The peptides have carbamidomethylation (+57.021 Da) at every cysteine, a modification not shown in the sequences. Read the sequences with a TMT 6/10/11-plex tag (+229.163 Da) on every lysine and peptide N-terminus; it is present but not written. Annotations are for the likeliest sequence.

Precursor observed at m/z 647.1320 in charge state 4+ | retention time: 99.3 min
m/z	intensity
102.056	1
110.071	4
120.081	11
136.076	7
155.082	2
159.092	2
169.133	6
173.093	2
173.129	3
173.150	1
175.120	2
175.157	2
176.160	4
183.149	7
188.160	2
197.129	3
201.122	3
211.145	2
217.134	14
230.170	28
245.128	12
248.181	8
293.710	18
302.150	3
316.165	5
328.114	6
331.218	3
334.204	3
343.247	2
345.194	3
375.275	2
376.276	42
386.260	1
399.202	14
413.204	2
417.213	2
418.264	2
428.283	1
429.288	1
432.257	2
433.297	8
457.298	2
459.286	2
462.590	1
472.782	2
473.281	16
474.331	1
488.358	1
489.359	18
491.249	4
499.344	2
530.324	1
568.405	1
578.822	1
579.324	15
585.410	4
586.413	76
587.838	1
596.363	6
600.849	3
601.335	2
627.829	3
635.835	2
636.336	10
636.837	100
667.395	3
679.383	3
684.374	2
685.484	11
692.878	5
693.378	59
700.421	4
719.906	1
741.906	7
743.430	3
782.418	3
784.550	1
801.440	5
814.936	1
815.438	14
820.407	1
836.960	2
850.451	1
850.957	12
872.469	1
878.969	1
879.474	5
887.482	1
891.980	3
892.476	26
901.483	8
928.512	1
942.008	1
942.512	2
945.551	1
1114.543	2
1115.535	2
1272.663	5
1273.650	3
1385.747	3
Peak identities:
- y(1) +K, 376.276
- y(2) +L, 489.359
- y(3) +P, 586.413
- y(3) 2+, 293.710
- y(4) +V, 685.484
- y(4) 2+, 343.247
- y(5) +V, 784.550
- b(1) +T, 331.218
- b(2) +C, 491.249
- b(4) +PK, 945.551
- b(4) 2+, 473.281
- b(6) 2+ +PD, 579.324
- b(7) +D, 1272.663
- b(7) 2+, 636.837
- b(8) +I, 1385.747
- b(8) 2+, 693.378
- b(9) 2+ +P, 741.906
- b(10) 2+ +F, 815.438
- b(11) 2+ +A, 850.957
- b(12) 2+ +T, 901.483
- y(3)-H2O, 568.405
- b(7)-H2O 2+, 627.829
- b(8)-H2O 2+, 684.374
- b(12)-H2O 2+, 892.476
- b(13)-H2O 2+, 942.008
- b(13)-NH3 2+, 942.512
- int(AT-H2O), 155.082
- int(VP-CO), 169.133
- int(AT), 173.093
- int(TV-CO), 173.129
- int(IP-CO), 183.149
- int(VP), 197.129
- int(TV), 201.122
- int(IP), 211.145
- int(PF-CO), 217.134
- int(PF), 245.128
- int(PFA), 316.165
- int(PDD), 328.114
- int(PFAT), 417.213
- int(PKPD), 667.395
- F immonium, 120.081
- tag ion, 230.170
Match: TCPKPDDIPFATVVPLK
Certainty: 0.99
Modified residues: only the fixed ones; Formula: C111[13C]12H200N23[15N]3O31S; Explained intensity: 77%; Cleavages seen: 14 of 16; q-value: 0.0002; From protein: Beta-2-glycoprotein 1 (APOH, P33703); Protein positions: 22-38; Organism: Canis lupus; Observed mass: 2584.499 Da; Residues the ladder does not order: P3-K4, P5-D6

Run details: organism=Canis lupus familiaris. Experimental condition: material: blood plasma. Proteins were cut into peptides with trypsin. Acquired on Q Exactive Plus.